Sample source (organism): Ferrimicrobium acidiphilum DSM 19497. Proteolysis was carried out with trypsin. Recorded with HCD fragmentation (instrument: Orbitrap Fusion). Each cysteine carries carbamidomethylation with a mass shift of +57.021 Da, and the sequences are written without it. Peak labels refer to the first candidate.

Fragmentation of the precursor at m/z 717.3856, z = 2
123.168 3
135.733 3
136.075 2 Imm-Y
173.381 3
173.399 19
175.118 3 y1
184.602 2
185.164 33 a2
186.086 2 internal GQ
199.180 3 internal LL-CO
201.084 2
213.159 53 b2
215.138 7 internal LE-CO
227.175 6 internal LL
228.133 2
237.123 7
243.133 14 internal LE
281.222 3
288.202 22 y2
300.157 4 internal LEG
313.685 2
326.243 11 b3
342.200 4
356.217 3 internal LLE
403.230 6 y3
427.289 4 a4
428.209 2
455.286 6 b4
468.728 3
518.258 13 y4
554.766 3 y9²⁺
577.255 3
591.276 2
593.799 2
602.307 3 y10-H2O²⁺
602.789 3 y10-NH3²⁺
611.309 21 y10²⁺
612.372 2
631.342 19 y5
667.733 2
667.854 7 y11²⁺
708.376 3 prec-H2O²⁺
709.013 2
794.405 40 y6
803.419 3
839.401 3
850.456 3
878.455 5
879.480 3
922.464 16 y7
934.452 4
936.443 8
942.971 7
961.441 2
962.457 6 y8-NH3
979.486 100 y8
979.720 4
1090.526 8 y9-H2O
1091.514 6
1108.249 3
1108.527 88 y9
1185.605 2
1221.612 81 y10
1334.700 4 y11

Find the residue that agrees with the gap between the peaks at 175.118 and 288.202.
The gap comes to 113.084. The residue that fits is leucine or isoleucine (L/I), residue mass 113.084.

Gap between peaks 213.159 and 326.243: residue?
The residue matching the gap of 113.084 is leucine or isoleucine (L/I), residue mass 113.084.

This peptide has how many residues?
It has 12 residues.

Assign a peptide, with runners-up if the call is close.
VLLEGQYLDDLR
Confidence: near certain
Not ruled out: none in contention

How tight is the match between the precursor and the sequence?
m/z (calc) = 717.3854; error = +0.3 ppm.

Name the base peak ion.
Peak m/z 979.486 -> y8: the last 8 residues (GQYLDDLR), charge 1+.

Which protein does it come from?
Anaerobic sulfite reductase subunit B (asrB, A0A0D8FXQ2), residues 254 to 265.

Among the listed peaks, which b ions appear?
b2, b3 and b4.